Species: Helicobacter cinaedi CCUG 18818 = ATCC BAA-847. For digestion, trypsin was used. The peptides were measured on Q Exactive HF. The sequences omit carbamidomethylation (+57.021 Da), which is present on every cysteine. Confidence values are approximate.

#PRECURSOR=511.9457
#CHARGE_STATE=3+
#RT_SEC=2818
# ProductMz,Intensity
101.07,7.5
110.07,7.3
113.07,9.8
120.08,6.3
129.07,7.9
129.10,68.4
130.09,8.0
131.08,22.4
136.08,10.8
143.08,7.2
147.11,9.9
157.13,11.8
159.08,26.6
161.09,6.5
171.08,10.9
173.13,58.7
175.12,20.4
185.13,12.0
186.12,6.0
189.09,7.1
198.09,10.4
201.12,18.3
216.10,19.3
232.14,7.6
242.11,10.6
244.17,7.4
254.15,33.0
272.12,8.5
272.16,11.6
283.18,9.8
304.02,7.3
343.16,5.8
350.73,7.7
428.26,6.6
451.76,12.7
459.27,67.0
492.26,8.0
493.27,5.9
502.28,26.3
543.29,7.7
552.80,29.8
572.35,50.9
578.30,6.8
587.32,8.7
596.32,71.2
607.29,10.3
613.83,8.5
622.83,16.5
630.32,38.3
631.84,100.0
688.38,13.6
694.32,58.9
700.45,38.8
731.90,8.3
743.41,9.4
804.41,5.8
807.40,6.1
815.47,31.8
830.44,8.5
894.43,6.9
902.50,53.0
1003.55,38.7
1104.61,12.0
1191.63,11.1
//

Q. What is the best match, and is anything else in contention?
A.
#1 ASIASTTSDKIGQVR - very strong, 99%

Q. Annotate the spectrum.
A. 101.07 -> immonium Q | 131.08 -> a2 | 157.13 -> int(IA-CO) | 159.08 -> b2 | 161.09 -> int(ST-CO) | 171.08 -> int(ST-H2O) | 173.13 -> int(SI-CO) | 175.12 -> y1 | 185.13 -> int(IA) | 189.09 -> int(ST) | 201.12 -> int(SI) | 244.17 -> a3 | 254.15 -> b3-H2O | 272.16 -> b3 | 350.73 -> y6++ | 451.76 -> y8++ | 459.27 -> y4 | 493.27 -> y9-H2O++ | 502.28 -> y9++ | 552.80 -> y10++ | 572.35 -> y5 | 587.32 -> y11-H2O++ | 596.32 -> y11++ | 622.83 -> y12-H2O++ | 631.84 -> y12++ | 688.38 -> y13++ | 700.45 -> y6 | 731.90 -> y14++ | 815.47 -> y7 | 902.50 -> y8 | 1003.55 -> y9 | 1104.61 -> y10 | 1191.63 -> y11

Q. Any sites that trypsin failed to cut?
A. The missed-cleavage count is 1, with no cut after K10.

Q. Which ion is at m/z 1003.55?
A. The peak at m/z 1003.55 comes from y9, that is, the last 9 residues (TSDKIGQVR), charge 1+.